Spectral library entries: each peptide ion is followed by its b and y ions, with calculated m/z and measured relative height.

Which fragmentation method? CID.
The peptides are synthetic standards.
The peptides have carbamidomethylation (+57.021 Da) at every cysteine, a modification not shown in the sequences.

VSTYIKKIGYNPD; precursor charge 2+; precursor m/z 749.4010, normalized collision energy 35
231.098 (rel. int. 271) = y2
288.155 (rel. int. 51) = b3
345.140 (rel. int. 102) = y3
451.219 (rel. int. 68) = b4
467.292 (rel. int. 51) = b8^2
467.753 (rel. int. 68) = y8^2
495.803 (rel. int. 34) = b9^2
508.204 (rel. int. 51) = y4
524.295 (rel. int. 102) = y9^2
564.303 (rel. int. 153) = b5
565.225 (rel. int. 136) = y5
577.334 (rel. int. 51) = b10^2
605.827 (rel. int. 119) = y10^2
634.356 (rel. int. 508) = b11^2
656.351 (rel. int. 407) = y11^2
678.309 (rel. int. 203) = y6
682.882 (rel. int. 1000) = b12^2
692.398 (rel. int. 458) = b6
699.867 (rel. int. 559) = y12^2
806.404 (rel. int. 339) = y7
820.493 (rel. int. 119) = b7
933.577 (rel. int. 237) = b8
934.499 (rel. int. 644) = y8
990.598 (rel. int. 102) = b9
1047.583 (rel. int. 271) = y9
1153.662 (rel. int. 203) = b10
1210.647 (rel. int. 85) = y10
1267.704 (rel. int. 390) = b11
1311.694 (rel. int. 17) = y11

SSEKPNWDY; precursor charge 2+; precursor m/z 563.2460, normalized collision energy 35
175.071 (rel. int. 60) = b2
182.081 (rel. int. 270) = y1
216.608 (rel. int. 20) = b4^2
297.108 (rel. int. 410) = y2
304.114 (rel. int. 60) = b3
415.196 (rel. int. 60) = b7^2
432.209 (rel. int. 100) = b4
472.709 (rel. int. 950) = b8^2
476.214 (rel. int. 40) = y7^2
483.187 (rel. int. 70) = y3
519.730 (rel. int. 30) = y8^2
643.305 (rel. int. 130) = b6
694.283 (rel. int. 330) = y5
822.378 (rel. int. 180) = y6
829.384 (rel. int. 600) = b7
944.411 (rel. int. 1000) = b8
951.421 (rel. int. 210) = y7

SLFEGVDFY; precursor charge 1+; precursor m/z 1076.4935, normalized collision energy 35
444.177 (rel. int. 20) = y3
477.234 (rel. int. 20) = b4
534.256 (rel. int. 20) = b5
543.245 (rel. int. 10) = y4
600.266 (rel. int. 70) = y5
633.324 (rel. int. 340) = b6
729.309 (rel. int. 200) = y6
748.351 (rel. int. 300) = b7
876.377 (rel. int. 320) = y7
895.420 (rel. int. 1000) = b8

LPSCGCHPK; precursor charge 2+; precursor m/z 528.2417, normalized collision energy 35
211.144 (rel. int. 40) = b2
244.166 (rel. int. 150) = y2
298.176 (rel. int. 30) = b3
299.642 (rel. int. 20) = y5^2
379.657 (rel. int. 40) = y6^2
381.224 (rel. int. 40) = y3
406.663 (rel. int. 40) = b7^2
423.173 (rel. int. 200) = y7^2
455.189 (rel. int. 60) = b8^2
458.207 (rel. int. 40) = b4
471.700 (rel. int. 1000) = y8^2
515.228 (rel. int. 90) = b5
541.255 (rel. int. 20) = y4
598.277 (rel. int. 110) = y5
675.259 (rel. int. 60) = b6
758.307 (rel. int. 70) = y6
812.318 (rel. int. 400) = b7
845.339 (rel. int. 190) = y7
909.371 (rel. int. 10) = b8
942.392 (rel. int. 30) = y8

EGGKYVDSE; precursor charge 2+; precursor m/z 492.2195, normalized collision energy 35
148.060 (rel. int. 342) = y1
187.071 (rel. int. 53) = b2
235.092 (rel. int. 684) = y2
350.119 (rel. int. 1000) = y3
370.677 (rel. int. 79) = y6^2
372.188 (rel. int. 26) = b4
375.177 (rel. int. 105) = b7^2
399.187 (rel. int. 184) = y7^2
418.693 (rel. int. 105) = b8^2
427.698 (rel. int. 237) = y8^2
449.188 (rel. int. 184) = y4
612.251 (rel. int. 211) = y5
634.320 (rel. int. 105) = b6
749.346 (rel. int. 79) = b7
836.378 (rel. int. 105) = b8

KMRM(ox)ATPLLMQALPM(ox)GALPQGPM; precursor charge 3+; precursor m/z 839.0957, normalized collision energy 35
247.111 (rel. int. 20) = y2
304.133 (rel. int. 30) = y3
368.186 (rel. int. 10) = b6^2
473.254 (rel. int. 20) = b8^2
529.244 (rel. int. 290) = y5
529.796 (rel. int. 160) = b9^2
595.316 (rel. int. 50) = b10^2
634.316 (rel. int. 10) = b5
642.328 (rel. int. 40) = y6
659.346 (rel. int. 30) = b11^2
694.864 (rel. int. 30) = b12^2
735.364 (rel. int. 20) = b6
751.406 (rel. int. 250) = b13^2
770.387 (rel. int. 20) = y8
799.933 (rel. int. 10) = b14^2
873.450 (rel. int. 30) = b15^2
937.480 (rel. int. 100) = b17^2
994.022 (rel. int. 1000) = b18^2
1014.475 (rel. int. 100) = y10
1042.548 (rel. int. 30) = b19^2
1106.577 (rel. int. 330) = b20^2
1127.559 (rel. int. 70) = y11
1128.572 (rel. int. 60) = y21^2
1135.088 (rel. int. 350) = b21^2
1326.654 (rel. int. 10) = y13

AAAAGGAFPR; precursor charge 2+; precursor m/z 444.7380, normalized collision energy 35
143.081 (rel. int. 90) = b2
175.119 (rel. int. 20) = y1
214.119 (rel. int. 270) = b3
272.172 (rel. int. 210) = y2
285.156 (rel. int. 320) = b4
338.182 (rel. int. 20) = y7^2
342.177 (rel. int. 210) = b5
373.701 (rel. int. 550) = y8^2
399.199 (rel. int. 90) = b6
409.219 (rel. int. 60) = y9^2
419.240 (rel. int. 330) = y3
470.236 (rel. int. 190) = b7
490.277 (rel. int. 120) = y4
547.299 (rel. int. 360) = y5
604.320 (rel. int. 1000) = y6
617.304 (rel. int. 140) = b8
675.357 (rel. int. 340) = y7
714.357 (rel. int. 20) = b9
746.394 (rel. int. 250) = y8

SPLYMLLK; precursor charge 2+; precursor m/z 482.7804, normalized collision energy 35
147.113 (rel. int. 30) = y1
185.092 (rel. int. 180) = b2
260.197 (rel. int. 80) = y2
298.176 (rel. int. 180) = b3
373.281 (rel. int. 80) = y3
390.738 (rel. int. 350) = y6^2
439.264 (rel. int. 1000) = y7^2
461.239 (rel. int. 110) = b4
504.321 (rel. int. 310) = y4
592.280 (rel. int. 40) = b5
667.385 (rel. int. 800) = y5
705.364 (rel. int. 110) = b6
780.469 (rel. int. 830) = y6
818.448 (rel. int. 130) = b7
877.522 (rel. int. 30) = y7

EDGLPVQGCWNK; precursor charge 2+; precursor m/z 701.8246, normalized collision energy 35
261.156 (rel. int. 10) = y2
302.098 (rel. int. 50) = b3
415.182 (rel. int. 90) = b4
447.235 (rel. int. 20) = y3
494.737 (rel. int. 360) = y8^2
551.279 (rel. int. 20) = y9^2
579.790 (rel. int. 40) = y10^2
607.266 (rel. int. 20) = y4
611.304 (rel. int. 40) = b6
637.303 (rel. int. 30) = y11^2
664.287 (rel. int. 150) = y5
739.362 (rel. int. 40) = b7
792.346 (rel. int. 150) = y6
891.414 (rel. int. 20) = y7
956.414 (rel. int. 10) = b9
988.467 (rel. int. 1000) = y8
1142.494 (rel. int. 10) = b10
1158.572 (rel. int. 10) = y10
1256.536 (rel. int. 20) = b11

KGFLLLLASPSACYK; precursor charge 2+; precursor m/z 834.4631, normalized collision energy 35
310.176 (rel. int. 30) = y2
333.192 (rel. int. 20) = b3
428.786 (rel. int. 30) = b8^2
442.203 (rel. int. 10) = y8^2
446.276 (rel. int. 60) = b4
470.207 (rel. int. 60) = y3
472.302 (rel. int. 10) = b9^2
498.745 (rel. int. 10) = y9^2
520.829 (rel. int. 20) = b10^2
541.244 (rel. int. 60) = y4
555.287 (rel. int. 20) = y10^2
559.360 (rel. int. 220) = b5
564.345 (rel. int. 20) = b11^2
599.863 (rel. int. 20) = b12^2
611.829 (rel. int. 20) = y11^2
628.276 (rel. int. 50) = y5
672.444 (rel. int. 350) = b6
725.329 (rel. int. 510) = y6
741.905 (rel. int. 30) = y13^2
761.410 (rel. int. 150) = b14^2
770.416 (rel. int. 100) = y14^2
785.528 (rel. int. 490) = b7
812.361 (rel. int. 1000) = y7
856.565 (rel. int. 420) = b8
883.398 (rel. int. 770) = y8
943.598 (rel. int. 310) = b9
996.482 (rel. int. 620) = y9
1040.650 (rel. int. 30) = b10
1109.566 (rel. int. 440) = y10
1127.682 (rel. int. 110) = b11
1198.719 (rel. int. 40) = b12
1222.650 (rel. int. 200) = y11
1335.734 (rel. int. 40) = y12
1358.750 (rel. int. 110) = b13
1482.802 (rel. int. 30) = y13
1521.813 (rel. int. 60) = b14
1539.824 (rel. int. 100) = y14

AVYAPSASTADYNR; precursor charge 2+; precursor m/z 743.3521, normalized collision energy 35
289.162 (rel. int. 71) = y2
334.176 (rel. int. 162) = b3
405.213 (rel. int. 222) = b4
452.225 (rel. int. 61) = y3
502.266 (rel. int. 20) = b5
541.249 (rel. int. 232) = y10^2
567.252 (rel. int. 91) = y4
576.768 (rel. int. 151) = y11^2
589.298 (rel. int. 20) = b6
638.289 (rel. int. 61) = y5
658.299 (rel. int. 283) = y12^2
660.335 (rel. int. 192) = b7
826.369 (rel. int. 212) = y7
848.415 (rel. int. 30) = b9
897.406 (rel. int. 40) = y8
919.452 (rel. int. 40) = b10
984.438 (rel. int. 30) = y9
1034.479 (rel. int. 40) = b11
1081.491 (rel. int. 1000) = y10
1152.528 (rel. int. 91) = y11
1197.542 (rel. int. 20) = b12
1311.585 (rel. int. 20) = b13
1315.591 (rel. int. 30) = y12

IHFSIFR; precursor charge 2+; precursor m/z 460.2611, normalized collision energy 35
175.119 (rel. int. 20) = y1
251.150 (rel. int. 470) = b2
322.187 (rel. int. 20) = y2
398.219 (rel. int. 130) = b3
403.719 (rel. int. 600) = y6^2
435.271 (rel. int. 20) = y3
522.303 (rel. int. 180) = y4
669.372 (rel. int. 1000) = y5
745.403 (rel. int. 10) = b6
806.431 (rel. int. 10) = y6

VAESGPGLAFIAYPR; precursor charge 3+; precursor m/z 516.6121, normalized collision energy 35
171.113 (rel. int. 47) = b2
175.119 (rel. int. 70) = y1
253.640 (rel. int. 35) = y4^2
272.172 (rel. int. 163) = y2
300.155 (rel. int. 70) = b3
310.182 (rel. int. 128) = y5^2
383.716 (rel. int. 267) = y6^2
387.187 (rel. int. 47) = b4
419.235 (rel. int. 105) = y7^2
435.235 (rel. int. 953) = y3
444.209 (rel. int. 81) = b5
475.777 (rel. int. 23) = y8^2
504.287 (rel. int. 198) = y9^2
506.272 (rel. int. 1000) = y4
541.262 (rel. int. 12) = b6
552.814 (rel. int. 35) = y10^2
581.324 (rel. int. 93) = y11^2
598.283 (rel. int. 23) = b7
619.356 (rel. int. 326) = y5
624.840 (rel. int. 116) = y12^2
689.362 (rel. int. 233) = y13^2
711.367 (rel. int. 140) = b8
724.880 (rel. int. 35) = y14^2
766.425 (rel. int. 163) = y6
782.404 (rel. int. 291) = b9
837.462 (rel. int. 23) = y7
929.473 (rel. int. 384) = b10
1042.557 (rel. int. 70) = b11
1113.594 (rel. int. 47) = b12

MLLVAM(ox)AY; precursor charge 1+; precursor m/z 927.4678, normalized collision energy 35
358.216 (rel. int. 30) = b3
400.154 (rel. int. 60) = y3
457.284 (rel. int. 40) = b4
471.191 (rel. int. 130) = y4
528.321 (rel. int. 90) = b5
570.259 (rel. int. 110) = y5
675.357 (rel. int. 330) = b6
683.343 (rel. int. 140) = y6
746.394 (rel. int. 1000) = b7
796.427 (rel. int. 30) = y7